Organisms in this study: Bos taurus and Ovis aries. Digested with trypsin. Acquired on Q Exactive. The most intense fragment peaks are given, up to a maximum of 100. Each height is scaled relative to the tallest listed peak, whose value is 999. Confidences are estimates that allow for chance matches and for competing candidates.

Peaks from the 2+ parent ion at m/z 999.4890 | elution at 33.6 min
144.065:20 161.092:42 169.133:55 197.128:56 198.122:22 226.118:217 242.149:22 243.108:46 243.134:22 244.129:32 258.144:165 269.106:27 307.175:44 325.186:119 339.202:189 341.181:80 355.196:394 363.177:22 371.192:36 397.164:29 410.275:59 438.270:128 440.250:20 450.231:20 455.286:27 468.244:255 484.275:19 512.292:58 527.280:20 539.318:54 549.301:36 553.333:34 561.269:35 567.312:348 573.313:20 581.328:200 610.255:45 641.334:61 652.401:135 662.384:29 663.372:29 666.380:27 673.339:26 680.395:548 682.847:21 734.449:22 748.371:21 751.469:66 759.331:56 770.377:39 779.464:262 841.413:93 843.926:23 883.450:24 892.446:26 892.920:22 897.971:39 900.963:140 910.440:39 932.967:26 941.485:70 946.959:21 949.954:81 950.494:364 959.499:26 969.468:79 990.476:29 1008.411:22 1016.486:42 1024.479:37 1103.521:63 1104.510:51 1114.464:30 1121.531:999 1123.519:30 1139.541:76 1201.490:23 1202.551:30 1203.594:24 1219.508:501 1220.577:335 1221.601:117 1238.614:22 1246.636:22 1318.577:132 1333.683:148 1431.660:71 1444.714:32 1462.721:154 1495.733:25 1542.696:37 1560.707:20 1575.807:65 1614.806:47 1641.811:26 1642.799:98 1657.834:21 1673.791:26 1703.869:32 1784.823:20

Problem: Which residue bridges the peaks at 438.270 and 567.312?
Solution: The spacing of 129.042 matches glutamate (E), whose residue mass is 129.043.

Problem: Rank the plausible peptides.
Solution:
#1 VPQLEIVPNS[+79.9663]AEERLHS, probability 99%

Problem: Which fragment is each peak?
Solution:
- a_2, 169.133
- b_2, 197.128
- int PQ-CO, 198.122
- int PQ, 226.118
- int QL, 242.149
- y_2, 243.108
- int LE, 243.134
- b_3-H2O, 307.175
- b_3, 325.186
- int PQL, 339.202
- int QLE, 371.192
- a_4, 410.275
- b_4, 438.270
- int LEIV, 455.286
- int PQLE, 468.244
- int QLEI, 484.275
- y_4, 512.292
- a_5, 539.318
- b_5-H2O, 549.301
- y_10-H3PO4^2+, 561.269
- b_5, 567.312
- int PQLEI, 581.328
- y_10^2+, 610.255
- y_5, 641.334
- a_6, 652.401
- b_6-H2O, 662.384
- b_6-NH3, 663.372
- b_6, 680.395
- a_7, 751.469
- y_6, 770.377
- b_7, 779.464
- y_7, 841.413
- y_15-NH3^2+, 892.920
- b_16-H3PO4^2+, 897.971
- y_16-H3PO4^2+, 900.963
- y_8-H3PO4, 910.440
- b_16^2+, 946.959
- y_16^2+, 949.954
- prec-H3PO4^2+, 950.494
- prec-H2O^2+, 990.476
- y_8, 1008.411
- y_9-H3PO4, 1024.479
- y_10-H3PO4, 1121.531
- b_10-H2O, 1139.541
- y_10-H2O, 1201.490
- y_10, 1219.508
- y_11, 1318.577
- y_12-H3PO4, 1333.683
- y_12, 1431.660
- y_13-H3PO4, 1462.721
- y_13-H2O, 1542.696
- y_13, 1560.707
- y_14-H3PO4, 1575.807
- y_14, 1673.791
- y_15-H3PO4, 1703.869
- y_15-NH3, 1784.823

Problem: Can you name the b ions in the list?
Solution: b2, b3, b4, b5, b6, b7 and b16.